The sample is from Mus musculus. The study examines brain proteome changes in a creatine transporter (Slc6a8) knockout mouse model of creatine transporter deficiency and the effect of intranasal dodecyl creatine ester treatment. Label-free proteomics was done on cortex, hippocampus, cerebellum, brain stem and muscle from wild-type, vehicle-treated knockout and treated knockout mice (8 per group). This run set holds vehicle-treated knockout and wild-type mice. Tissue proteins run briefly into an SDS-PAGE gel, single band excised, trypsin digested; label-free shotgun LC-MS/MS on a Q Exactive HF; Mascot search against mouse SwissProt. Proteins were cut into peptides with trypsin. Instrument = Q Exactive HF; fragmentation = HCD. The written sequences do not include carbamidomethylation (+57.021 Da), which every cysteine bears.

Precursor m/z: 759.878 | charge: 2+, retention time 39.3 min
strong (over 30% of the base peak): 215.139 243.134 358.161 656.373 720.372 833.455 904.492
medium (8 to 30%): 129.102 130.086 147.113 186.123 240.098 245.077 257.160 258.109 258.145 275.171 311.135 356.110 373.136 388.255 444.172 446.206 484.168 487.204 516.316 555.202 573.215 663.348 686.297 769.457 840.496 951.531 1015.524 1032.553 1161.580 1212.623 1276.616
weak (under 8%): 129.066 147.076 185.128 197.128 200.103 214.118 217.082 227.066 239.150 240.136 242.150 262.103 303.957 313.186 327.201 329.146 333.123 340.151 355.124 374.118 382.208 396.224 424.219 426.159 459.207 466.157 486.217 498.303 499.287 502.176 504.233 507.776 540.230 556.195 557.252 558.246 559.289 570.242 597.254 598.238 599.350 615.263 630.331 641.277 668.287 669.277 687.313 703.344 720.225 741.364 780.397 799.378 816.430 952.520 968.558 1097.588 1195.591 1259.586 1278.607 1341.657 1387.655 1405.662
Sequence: IEDEQALGM[Oxidation]QLQK
Match confidence: 99%
Chemical formula: C63H107N17O24S | Calculated monoisotopic mass: 1517.7396 Da | Matched intensity: 83% | Bond coverage: 12 of 12 | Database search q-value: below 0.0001 | Observed mass: 1517.741 Da | Stretches of unproven order: none
Peak labels: y1-H2O = 129.10, y1-NH3 = 130.09, y1 = 147.11, internal-AL = 185.13, internal-QA = 200.10, a2 = 215.14, internal-ED-CO = 217.08, internal-ED-H2O = 227.07, internal-EQ-H2O = 240.10, internal-QL = 242.15, b2 = 243.13, internal-ED = 245.08, y2-H2O = 257.16, internal-EQ = 258.11, y2-NH3 = 258.15, y2 = 275.17, internal-EQA-H2O = 311.14, internal-QAL = 313.19, internal-EQA = 329.15, internal-GM[Oxidation]Q = 333.12, b3-H2O = 340.15, internal-DEQ-H2O = 355.12, internal-EDE-H2O = 356.11, b3 = 358.16, internal-DEQ = 373.14, internal-EDE = 374.12, y3 = 388.26, internal-DEQA = 444.17, internal-LGM[Oxidation]Q = 446.21, a4 = 459.21, b4 = 487.20, y4-H2O = 498.30, y4-NH3 = 499.29, internal-EDEQ = 502.18, y4 = 516.32, b5-H2O = 597.25, b5-NH3 = 598.24, y5-CH4SO = 599.35, b5 = 615.26, y6-CH4SO = 656.37, y5 = 663.35, b6-H2O = 668.29, b6-NH3 = 669.28, b6 = 686.30, y6 = 720.37, y7-CH4SO = 769.46, b7 = 799.38, y7-NH3 = 816.43, y7 = 833.46, y8-CH4SO = 840.50, y8 = 904.49, y9-CH4SO = 968.56, y9-NH3 = 1015.52, y9 = 1032.55, y10-CH4SO = 1097.59, y11-CH4SO = 1212.62, y11-NH3 = 1259.59, y11 = 1276.62, y12-CH4SO = 1341.66, y12-H2O = 1387.66, y12 = 1405.66